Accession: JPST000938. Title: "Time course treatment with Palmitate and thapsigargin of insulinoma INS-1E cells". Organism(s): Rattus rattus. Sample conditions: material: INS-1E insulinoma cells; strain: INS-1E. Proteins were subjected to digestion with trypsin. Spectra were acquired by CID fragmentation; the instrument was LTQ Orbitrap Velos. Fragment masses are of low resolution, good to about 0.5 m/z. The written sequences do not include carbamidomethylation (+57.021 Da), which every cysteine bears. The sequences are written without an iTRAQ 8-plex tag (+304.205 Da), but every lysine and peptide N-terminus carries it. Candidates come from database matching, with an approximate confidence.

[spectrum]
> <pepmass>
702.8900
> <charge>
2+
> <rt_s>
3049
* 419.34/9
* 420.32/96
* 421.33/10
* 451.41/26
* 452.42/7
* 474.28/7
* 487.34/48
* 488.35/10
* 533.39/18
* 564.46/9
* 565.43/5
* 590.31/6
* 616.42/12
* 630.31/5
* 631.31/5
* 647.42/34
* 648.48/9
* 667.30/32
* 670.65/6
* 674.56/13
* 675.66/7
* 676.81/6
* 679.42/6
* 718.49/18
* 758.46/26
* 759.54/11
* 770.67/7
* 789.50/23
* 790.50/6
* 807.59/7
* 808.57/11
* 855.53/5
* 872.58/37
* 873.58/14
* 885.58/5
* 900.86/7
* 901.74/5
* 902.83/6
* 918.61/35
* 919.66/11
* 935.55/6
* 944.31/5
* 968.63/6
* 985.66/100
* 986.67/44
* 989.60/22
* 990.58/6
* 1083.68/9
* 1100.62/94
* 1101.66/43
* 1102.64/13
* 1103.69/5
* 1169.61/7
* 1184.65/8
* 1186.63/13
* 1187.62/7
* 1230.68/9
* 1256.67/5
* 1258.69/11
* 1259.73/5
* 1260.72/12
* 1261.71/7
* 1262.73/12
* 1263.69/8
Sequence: DLNAAEALQR
Certainty: secure, 99%
PTMs: only the fixed ones | Precursor error: -1.5 ppm | Explained intensity: 57% | Bond coverage: 8 of 9 | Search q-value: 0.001 | Observed mass: 1403.765 Da
Annotation: 420.32 is b1, 421.33 is b1 isotope, 487.34 is y4, 488.35 is y4 isotope, 533.39 is b2, 616.42 is y5, 630.31 is b3-NH3, 647.42 is b3, 648.48 is b3 isotope, 718.49 is b4, 758.46 is y7, 759.54 is y7 isotope, 789.50 is b5, 790.50 is b5 isotope, 855.53 is y8-NH3, 872.58 is y8, 873.58 is y8 isotope, 918.61 is b6, 919.66 is b6 isotope, 968.63 is y9-NH3, 985.66 is y9, 986.67 is y9 isotope, 989.60 is b7, 990.58 is b7 isotope, 1230.68 is b9